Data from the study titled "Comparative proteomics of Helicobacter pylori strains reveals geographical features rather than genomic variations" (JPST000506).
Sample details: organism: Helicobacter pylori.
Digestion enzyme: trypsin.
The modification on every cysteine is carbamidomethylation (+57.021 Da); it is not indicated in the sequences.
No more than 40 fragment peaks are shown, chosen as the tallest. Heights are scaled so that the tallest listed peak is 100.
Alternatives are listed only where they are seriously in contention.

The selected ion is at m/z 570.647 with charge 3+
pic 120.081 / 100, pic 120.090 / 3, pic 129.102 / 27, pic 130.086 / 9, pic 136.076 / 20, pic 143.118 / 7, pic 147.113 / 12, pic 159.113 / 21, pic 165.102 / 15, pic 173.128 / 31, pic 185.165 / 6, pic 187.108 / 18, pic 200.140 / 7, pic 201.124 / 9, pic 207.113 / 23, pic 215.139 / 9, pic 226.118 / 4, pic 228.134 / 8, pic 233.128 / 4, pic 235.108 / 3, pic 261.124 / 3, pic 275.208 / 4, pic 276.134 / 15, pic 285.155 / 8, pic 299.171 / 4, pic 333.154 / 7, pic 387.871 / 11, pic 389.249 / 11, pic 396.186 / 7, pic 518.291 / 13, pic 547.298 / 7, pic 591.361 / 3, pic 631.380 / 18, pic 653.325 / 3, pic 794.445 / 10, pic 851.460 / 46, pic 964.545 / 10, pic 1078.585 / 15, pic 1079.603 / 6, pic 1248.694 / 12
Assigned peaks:
y1 147.113
y2 275.208
y3 389.249
y4 518.291
y5 631.380
y6 794.445
y7 851.460
y8 964.545
y9 1078.585
y11 1248.694
b2 187.108
y1-18 129.102
y1-17 130.086
a2 159.113
internal LN-28 200.140
internal SF-28 207.113
internal LN 228.134
internal SF 235.108
internal FQ 276.134
internal GLN 285.155
internal QGL 299.171
internal FQG 333.154
imm(F) 120.081
imm(Y) 136.076
Assignment: VSFQGLNIGYIENKK - near certain
Mods: none
Share of listed intensity explained: 76%
Cleavages seen: 11 of 14
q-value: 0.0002
Species: Helicobacter pylori